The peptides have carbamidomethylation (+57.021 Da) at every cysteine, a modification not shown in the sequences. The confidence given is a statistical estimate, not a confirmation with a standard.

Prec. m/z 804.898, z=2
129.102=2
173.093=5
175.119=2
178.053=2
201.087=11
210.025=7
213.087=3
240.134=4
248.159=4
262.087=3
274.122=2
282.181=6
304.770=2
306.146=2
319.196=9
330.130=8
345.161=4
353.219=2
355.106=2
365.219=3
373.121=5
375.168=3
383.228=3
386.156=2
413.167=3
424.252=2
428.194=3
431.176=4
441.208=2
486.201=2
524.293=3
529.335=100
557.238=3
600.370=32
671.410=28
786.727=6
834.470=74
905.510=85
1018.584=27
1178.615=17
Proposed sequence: AEETCLAYAAPLATK
Confidence in the match: confident, 99%
Modified residues: only the fixed ones | Molecular formula: C70H113N17O24S | Explained intensity: 89% | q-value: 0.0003 | Observed mass: 1607.781 Da | Order not shown by the fragments: A1-E2, P11-L12, T14-K15
Peak annotations: y1-H2O (129.10) | a2 (173.09) | b2 (201.09) | int(AAP) (240.13) | y2 (248.16) | int(TC) (262.09) | int(CL) (274.12) | int(APL) (282.18) | int(AYA) (306.15) | y3 (319.20) | b3 (330.13) | int(CLA) (345.16) | int(AAPL) (353.22) | int(TCL) (375.17) | int(PLAT) (383.23) | b4-H2O (413.17) | b4 (431.18) | y5 (529.34) | y6 (600.37) | y7 (671.41) | y8 (834.47) | y9 (905.51) | y10 (1018.58) | y11 (1178.62)

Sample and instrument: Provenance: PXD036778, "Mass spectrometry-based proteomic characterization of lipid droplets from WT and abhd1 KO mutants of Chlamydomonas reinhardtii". The specimen is from Chlamydomonas reinhardtii. Sample details: material: isolated lipid droplets; treatment: nitrogen starvation; genotype: abhd1-2 knockout. For digestion, trypsin was used. Mass spectrometer: Q Exactive HF.